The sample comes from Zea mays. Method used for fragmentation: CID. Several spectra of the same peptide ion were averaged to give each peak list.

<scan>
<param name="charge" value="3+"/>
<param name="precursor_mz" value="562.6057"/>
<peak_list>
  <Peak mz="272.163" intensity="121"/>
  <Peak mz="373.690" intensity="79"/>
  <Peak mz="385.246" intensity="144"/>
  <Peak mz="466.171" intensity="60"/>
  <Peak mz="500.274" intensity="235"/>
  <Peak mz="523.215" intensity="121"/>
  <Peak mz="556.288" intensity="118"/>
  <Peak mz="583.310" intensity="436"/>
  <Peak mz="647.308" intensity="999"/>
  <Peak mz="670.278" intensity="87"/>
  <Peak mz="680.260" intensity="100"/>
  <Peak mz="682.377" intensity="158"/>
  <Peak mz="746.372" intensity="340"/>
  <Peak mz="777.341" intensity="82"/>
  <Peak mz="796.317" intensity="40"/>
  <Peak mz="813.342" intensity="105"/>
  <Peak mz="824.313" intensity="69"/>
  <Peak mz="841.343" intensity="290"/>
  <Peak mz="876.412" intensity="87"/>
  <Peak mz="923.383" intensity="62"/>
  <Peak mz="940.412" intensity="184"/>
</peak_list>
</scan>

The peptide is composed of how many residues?
Peptide length = 14 residues.

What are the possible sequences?
FLDM(ox)FGNVVM(ox)DIPR (prob. 99%)

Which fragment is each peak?
y2 = 272.163 | y6 2+ = 373.690 | y3 = 385.246 | int. M(ox)FGN = 466.171 | y4 = 500.274 | b4 = 523.215 | y5-CH4SO = 583.310 | y5 = 647.308 | b5 = 670.278 | y6-CH4SO = 682.377 | y6 = 746.372 | b7-CH4SO = 777.341 | a7 = 813.342 | b7-NH3 = 824.313 | b7 = 841.343 | b8-CH4SO = 876.412 | b8-NH3 = 923.383 | b8 = 940.412